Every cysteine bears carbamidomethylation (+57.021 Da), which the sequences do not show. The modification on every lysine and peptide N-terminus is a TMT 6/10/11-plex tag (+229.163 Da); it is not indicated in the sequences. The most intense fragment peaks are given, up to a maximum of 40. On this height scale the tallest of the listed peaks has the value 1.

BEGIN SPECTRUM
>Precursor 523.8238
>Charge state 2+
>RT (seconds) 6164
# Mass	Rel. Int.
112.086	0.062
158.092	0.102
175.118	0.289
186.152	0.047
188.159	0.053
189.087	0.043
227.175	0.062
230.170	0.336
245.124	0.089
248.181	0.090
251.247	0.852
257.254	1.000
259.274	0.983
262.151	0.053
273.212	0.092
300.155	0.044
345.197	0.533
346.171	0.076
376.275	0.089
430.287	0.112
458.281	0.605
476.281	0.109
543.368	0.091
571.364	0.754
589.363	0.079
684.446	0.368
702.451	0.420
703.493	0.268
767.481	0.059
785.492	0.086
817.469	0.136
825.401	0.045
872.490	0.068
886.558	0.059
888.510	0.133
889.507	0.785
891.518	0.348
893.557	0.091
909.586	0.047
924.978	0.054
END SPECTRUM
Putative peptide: DLLLTSR
ID confidence: near certain, 99%
Chemical formula: C43[13C]4H84N11[15N]O14; Backbone bonds with an ion: 6 of 6; Neutral mass: 1045.633 Da; Residues whose order the peaks leave open: none
Peak annotations: 112.086 is imm R-NH3; 158.092 is y1-NH3+; 175.118 is y1+; 230.170 is intact tag; 245.124 is y2-NH3+; 262.151 is y2+; 345.197 is b1+; 346.171 is y3-NH3+; 430.287 is a2+; 458.281 is b2+; 476.281 is y4+; 543.368 is a3+; 571.364 is b3+; 589.363 is y5+; 684.446 is b4+; 702.451 is y6+; 767.481 is b5-H2O+; 785.492 is b5+

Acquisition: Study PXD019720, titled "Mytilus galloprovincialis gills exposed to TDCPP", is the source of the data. The analysed material came from Mytilus galloprovincialis. The sample: run type: fraction series; material: gills; mixed conditions: control, solvent control (acetone) and TDCPP 10 µg/L at 7 and 28 days; extract: high pH reversed-phase peptide fraction; fraction: fraction 5. The proteins had been digested by trypsin. Instrument: LTQ Orbitrap Elite.